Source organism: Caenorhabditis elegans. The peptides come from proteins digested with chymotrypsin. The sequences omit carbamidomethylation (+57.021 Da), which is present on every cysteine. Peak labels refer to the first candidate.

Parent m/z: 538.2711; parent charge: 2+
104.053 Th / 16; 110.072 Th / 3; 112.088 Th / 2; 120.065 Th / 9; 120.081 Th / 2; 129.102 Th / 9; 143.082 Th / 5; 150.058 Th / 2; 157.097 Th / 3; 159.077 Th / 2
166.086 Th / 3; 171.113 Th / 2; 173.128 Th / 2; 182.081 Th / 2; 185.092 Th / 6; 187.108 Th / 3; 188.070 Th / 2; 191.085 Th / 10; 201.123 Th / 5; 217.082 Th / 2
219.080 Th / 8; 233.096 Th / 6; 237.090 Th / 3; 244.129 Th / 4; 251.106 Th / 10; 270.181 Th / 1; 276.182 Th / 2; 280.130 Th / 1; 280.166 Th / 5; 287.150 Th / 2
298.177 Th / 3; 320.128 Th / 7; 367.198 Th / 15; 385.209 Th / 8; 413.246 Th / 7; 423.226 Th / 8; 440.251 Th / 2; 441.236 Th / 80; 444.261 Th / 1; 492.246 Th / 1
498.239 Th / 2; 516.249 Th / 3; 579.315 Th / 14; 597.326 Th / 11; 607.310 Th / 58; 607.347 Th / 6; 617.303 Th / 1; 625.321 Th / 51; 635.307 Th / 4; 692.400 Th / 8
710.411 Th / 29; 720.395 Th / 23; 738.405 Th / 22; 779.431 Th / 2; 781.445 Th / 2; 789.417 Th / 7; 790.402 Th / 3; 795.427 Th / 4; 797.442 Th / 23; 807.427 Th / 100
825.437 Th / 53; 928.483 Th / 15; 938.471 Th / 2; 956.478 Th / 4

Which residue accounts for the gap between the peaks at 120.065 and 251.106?
A residue mass of 131.040, that of methionine (M), matches the observed gap of 131.041.

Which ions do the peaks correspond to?
120.065 -> y1, 251.106 -> y2, 635.307 -> y6, 441.236 -> b3, 625.321 -> b5, 738.405 -> b6, 825.437 -> b7, 956.478 -> b8, 233.096 -> y2-H2O, 320.128 -> y3-H2O, 617.303 -> y6-H2O, 287.150 -> b2-NH3, 423.226 -> b3-H2O, 607.310 -> b5-H2O, 720.395 -> b6-H2O, 807.427 -> b7-H2O, 938.471 -> b8-H2O, 276.182 -> a2, 597.326 -> a5, 710.411 -> a6, 797.442 -> a7, 928.483 -> a8, 157.097 -> internal PS-CO, 173.128 -> internal SL-CO, 185.092 -> internal PS, 191.085 -> internal SM-CO, 201.123 -> internal SL, 219.080 -> internal SM, 280.166 -> internal PSL-H2O, 298.177 -> internal PSL, 385.209 -> internal PSLS, 516.249 -> internal PSLSM, 104.053 -> imm M, 110.072 -> imm H, 112.088 -> imm R-NH3, 120.081 -> imm F

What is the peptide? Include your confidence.
- RFHPSLSMT | 0.99